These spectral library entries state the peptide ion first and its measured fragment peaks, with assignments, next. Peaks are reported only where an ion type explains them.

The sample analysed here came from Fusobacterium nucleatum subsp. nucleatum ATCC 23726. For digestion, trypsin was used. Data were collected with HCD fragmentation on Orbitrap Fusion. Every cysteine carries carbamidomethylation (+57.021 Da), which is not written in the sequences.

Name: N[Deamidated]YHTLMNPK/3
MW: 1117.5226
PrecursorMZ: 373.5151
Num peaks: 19
110.071 100 immonium H
129.102 33 y1-18
130.087 18 y1-17
136.076 21 immonium Y
147.113 35 y1
226.156 16 y2-18
244.166 80 y2
251.103 8 a2
341.183 12 y3-17
358.209 11 y3
384.168 9 internal YHT-18
388.163 5 a3
402.178 11 internal YHT
411.719 6 y7-18^2
416.157 9 b3
489.250 8 y4
499.195 10 b4-18
517.205 8 b4
703.382 7 y6
Certainty: 95%

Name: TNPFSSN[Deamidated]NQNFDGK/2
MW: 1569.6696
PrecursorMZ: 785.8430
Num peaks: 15
147.113 65 y1
204.134 63 y2
216.098 100 b2
296.124 18 b3-17
319.162 35 y3
332.161 39 internal PFS
466.231 49 y4
580.274 35 y5
822.378 56 y7
937.404 41 y8
1024.435 42 y9
1093.456 18 y10-18
1111.468 91 y10
1258.537 27 y11
1355.589 20 y12
Certainty: 95%

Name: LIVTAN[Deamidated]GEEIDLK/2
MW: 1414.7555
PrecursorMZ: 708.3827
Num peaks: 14
129.102 24 y1-18
130.086 18 y1-17
147.113 33 y1
199.181 100 a2
227.176 70 b2
260.197 20 y2
375.224 17 y3
431.141 14 internal N[Deamidated]GEE
488.308 13 y4
803.415 24 y7
918.442 33 y8
989.480 23 y9
1090.524 18 y10
1189.597 18 y11
Certainty: 99%

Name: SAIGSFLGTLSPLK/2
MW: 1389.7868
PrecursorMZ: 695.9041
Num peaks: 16
129.102 35 y1-18
130.086 35 y1-17
131.082 40 a2
147.113 71 y1
159.077 50 b2
254.150 28 b3-18
260.197 35 y2
272.161 22 b3
357.251 100 y3
444.283 72 y4
545.279 18 b6-18
715.437 97 y7
828.522 52 y8
975.591 32 y9
1062.618 26 y10
1119.644 89 y11
Certainty: 99%

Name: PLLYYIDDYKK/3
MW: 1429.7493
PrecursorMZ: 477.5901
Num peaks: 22
129.102 45 y1-18
130.086 7 y1-17
136.076 100 immonium Y
147.113 12 y1
183.149 25 a2
199.181 5 internal LL-28
211.144 33 b2
227.176 5 internal LL
275.208 12 y2
277.155 6 y4^2
292.166 10 internal YK
299.140 6 internal YY-28
324.229 29 b3
327.135 4 internal YY
344.146 4 internal IDD
438.272 10 y3
459.297 14 a4
487.293 13 b4
553.299 7 y4
668.326 15 y5
781.411 6 y6
944.474 5 y7
Certainty: 99%